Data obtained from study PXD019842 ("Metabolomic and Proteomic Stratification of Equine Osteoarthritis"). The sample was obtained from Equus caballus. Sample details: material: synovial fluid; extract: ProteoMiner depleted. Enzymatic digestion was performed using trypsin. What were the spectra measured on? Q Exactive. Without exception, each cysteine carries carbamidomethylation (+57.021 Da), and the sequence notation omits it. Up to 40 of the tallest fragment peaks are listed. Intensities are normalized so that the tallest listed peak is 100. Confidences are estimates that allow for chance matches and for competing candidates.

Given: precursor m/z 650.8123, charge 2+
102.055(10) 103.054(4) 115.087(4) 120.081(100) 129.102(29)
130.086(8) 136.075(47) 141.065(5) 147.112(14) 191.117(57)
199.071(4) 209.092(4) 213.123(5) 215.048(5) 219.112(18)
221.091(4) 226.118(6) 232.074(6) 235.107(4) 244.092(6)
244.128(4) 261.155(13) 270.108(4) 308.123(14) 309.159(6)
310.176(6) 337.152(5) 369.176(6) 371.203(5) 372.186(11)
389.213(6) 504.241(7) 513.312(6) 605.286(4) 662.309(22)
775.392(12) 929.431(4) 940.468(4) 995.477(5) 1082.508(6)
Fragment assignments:
120.081	immonium F
129.102	y1-H2O
130.086	y1-NH3
136.075	immonium Y
147.112	y1
191.117	a2
219.112	b2
221.091	int GY
235.107	int FS
244.092	int DQ
244.128	y2-NH3
261.155	y2
308.123	int SGY
371.203	y3-H2O
372.186	y3-NH3
389.213	y3
504.241	y4
605.286	y5
662.309	y6
775.392	y7
995.477	y9
1082.508	y10
Best match: AFSGYLGTDQNK
ID confidence: almost certain
Elemental formula: C57H85N15O20
Calculated monoisotopic mass: 1299.6095 Da
Precursor mass error: +0.4 ppm
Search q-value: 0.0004
Measured neutral mass: 1299.610 Da